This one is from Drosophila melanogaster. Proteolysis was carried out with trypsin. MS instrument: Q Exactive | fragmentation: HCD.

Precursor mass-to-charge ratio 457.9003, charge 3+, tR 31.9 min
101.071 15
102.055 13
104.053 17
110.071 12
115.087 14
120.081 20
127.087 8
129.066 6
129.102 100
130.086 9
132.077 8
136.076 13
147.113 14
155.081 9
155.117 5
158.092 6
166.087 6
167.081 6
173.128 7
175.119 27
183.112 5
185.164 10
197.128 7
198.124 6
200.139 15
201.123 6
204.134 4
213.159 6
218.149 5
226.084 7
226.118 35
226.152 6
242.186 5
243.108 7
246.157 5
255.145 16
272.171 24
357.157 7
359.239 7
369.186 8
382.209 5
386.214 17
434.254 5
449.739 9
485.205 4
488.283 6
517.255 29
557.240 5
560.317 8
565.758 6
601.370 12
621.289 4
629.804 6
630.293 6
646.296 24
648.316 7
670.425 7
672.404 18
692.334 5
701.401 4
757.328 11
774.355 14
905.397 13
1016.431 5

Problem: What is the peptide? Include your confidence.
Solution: IKPQMQEMNPR
Confidence in the match: 99%

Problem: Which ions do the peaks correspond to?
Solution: 517.255: y_4; 175.119: y_1; 646.296: y_5; 272.171: y_2; 104.053: imm(M); 386.214: y_3; 255.145: y_2-NH3; 101.071: imm(Q); 774.355: y_6; 905.397: y_7; 102.055: imm(E); 757.328: y_6-NH3; 369.186: y_3-NH3; 357.157: internal PQM; 565.758: y_9^2+; 629.804: y_10^2+; 158.092: y_1-NH3; 557.240: y_9-NH3^2+; 242.186: b_2; 1016.431: y_8-NH3; 621.289: y_10-NH3^2+

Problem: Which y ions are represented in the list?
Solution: y1, y2, y3, y4, y5, y6, y7, y9 and y10.

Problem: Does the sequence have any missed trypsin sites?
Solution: No site was missed.

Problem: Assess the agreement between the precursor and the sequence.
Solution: Expected m/z 457.9006; deviation -0.6 ppm.